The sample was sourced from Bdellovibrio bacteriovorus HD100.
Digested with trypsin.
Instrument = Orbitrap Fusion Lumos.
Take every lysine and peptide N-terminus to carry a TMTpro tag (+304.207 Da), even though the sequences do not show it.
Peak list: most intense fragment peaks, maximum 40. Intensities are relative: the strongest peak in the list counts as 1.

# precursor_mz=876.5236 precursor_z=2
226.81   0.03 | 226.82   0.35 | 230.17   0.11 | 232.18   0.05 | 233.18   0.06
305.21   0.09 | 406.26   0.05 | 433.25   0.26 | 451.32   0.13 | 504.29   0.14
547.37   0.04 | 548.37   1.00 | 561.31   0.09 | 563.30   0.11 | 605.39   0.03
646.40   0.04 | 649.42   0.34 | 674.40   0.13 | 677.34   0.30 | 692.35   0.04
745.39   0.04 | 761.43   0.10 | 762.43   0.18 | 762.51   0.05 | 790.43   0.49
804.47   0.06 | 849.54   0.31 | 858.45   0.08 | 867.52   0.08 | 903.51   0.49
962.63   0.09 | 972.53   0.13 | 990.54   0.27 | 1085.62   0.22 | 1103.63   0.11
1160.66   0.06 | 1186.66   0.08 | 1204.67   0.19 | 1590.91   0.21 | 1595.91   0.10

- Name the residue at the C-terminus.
  It is lysine (K).

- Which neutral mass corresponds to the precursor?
  The expression (m/z − 1.00728) × 2 evaluates to 1751.033 Da.

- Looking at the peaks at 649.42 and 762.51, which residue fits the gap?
  For a gap of 113.09, the match is leucine or isoleucine (L/I), with residue mass 113.08.

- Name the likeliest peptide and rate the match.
  EENLISITPK, very strong

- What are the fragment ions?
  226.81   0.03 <unknown> | 226.82   0.35 <unknown> | 230.17   0.11 <unknown> | 232.18   0.05 <unknown> | 233.18   0.06 <unknown>
305.21   0.09 <cleaved tag> | 406.26   0.05 <a1> | 433.25   0.26 <unknown> | 451.32   0.13 <y1> | 504.29   0.14 <unknown>
547.37   0.04 <unknown> | 548.37   1.00 <y2> | 561.31   0.09 <unknown> | 563.30   0.11 <b2> | 605.39   0.03 <unknown>
646.40   0.04 <unknown> | 649.42   0.34 <y3> | 674.40   0.13 <unknown> | 677.34   0.30 <b3> | 692.35   0.04 <unknown>
745.39   0.04 <unknown> | 761.43   0.10 <unknown> | 762.43   0.18 <a4> | 762.51   0.05 <y4> | 790.43   0.49 <b4>
804.47   0.06 <unknown> | 849.54   0.31 <y5> | 858.45   0.08 <unknown> | 867.52   0.08 <p-H2O 2+> | 903.51   0.49 <b5>
962.63   0.09 <y6> | 972.53   0.13 <b6-H2O> | 990.54   0.27 <b6> | 1085.62   0.22 <b7-H2O> | 1103.63   0.11 <b7>
1160.66   0.06 <unknown> | 1186.66   0.08 <b8-H2O> | 1204.67   0.19 <b8> | 1590.91   0.21 <unknown> | 1595.91   0.10 <unknown>

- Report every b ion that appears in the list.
  b2, b3, b4, b5, b6, b7 and b8.

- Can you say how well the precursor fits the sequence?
  With a calculated m/z of 876.5236, the error comes to 0.0 ppm.

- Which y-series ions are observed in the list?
  y1, y2, y3, y4, y5 and y6.

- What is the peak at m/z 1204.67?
  It is b8 at m/z 1204.67: the first 8 residues (EENLISIT), charge 1+.